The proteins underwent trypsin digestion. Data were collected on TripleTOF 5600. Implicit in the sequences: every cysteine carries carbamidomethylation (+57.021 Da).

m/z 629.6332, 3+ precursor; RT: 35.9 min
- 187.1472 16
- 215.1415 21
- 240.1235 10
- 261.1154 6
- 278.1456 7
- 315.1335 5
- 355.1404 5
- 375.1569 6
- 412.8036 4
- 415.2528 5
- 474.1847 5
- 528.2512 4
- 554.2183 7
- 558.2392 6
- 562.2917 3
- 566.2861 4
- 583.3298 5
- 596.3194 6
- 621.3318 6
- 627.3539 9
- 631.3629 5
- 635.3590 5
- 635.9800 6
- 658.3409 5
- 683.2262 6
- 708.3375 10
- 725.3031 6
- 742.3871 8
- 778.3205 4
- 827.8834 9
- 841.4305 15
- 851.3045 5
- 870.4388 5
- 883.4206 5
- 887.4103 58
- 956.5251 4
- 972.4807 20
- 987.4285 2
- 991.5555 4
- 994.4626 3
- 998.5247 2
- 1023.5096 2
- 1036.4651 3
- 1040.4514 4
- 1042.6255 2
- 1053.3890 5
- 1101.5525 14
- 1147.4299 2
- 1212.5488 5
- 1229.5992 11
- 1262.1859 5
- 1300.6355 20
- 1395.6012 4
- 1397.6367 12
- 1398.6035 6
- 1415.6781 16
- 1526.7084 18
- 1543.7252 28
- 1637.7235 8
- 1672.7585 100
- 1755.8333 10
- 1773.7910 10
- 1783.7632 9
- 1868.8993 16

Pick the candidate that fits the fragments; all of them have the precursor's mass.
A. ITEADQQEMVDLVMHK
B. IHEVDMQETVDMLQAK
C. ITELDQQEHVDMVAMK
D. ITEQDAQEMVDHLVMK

The answer is D. b and y ions with a match: 11 for A, 3 for B, 6 for C and 16 for D.

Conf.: 0.99
Fragment ions: 1672.7585 -> y14; 887.4103 -> y15++; 1543.7252 -> y13; 215.1415 -> b2; 1300.6355 -> y11; 972.4807 -> y8; 1526.7084 -> y13-NH3; 187.1472 -> a2; 1415.6781 -> y12; 841.4305 -> y7; 1101.5525 -> y9; 1397.6367 -> b12; 1229.5992 -> y10; 708.3375 -> y12++; 1773.7910 -> y15; 1755.8333 -> y15-H2O; 627.3539 -> y5; 827.8834 -> y14-H2O++; 742.3871 -> y6; 278.1456 -> y2; 1398.6035 -> y12-NH3; 1212.5488 -> y10-NH3; 315.1335 -> internal-QDA; 474.1847 -> internal-TEQD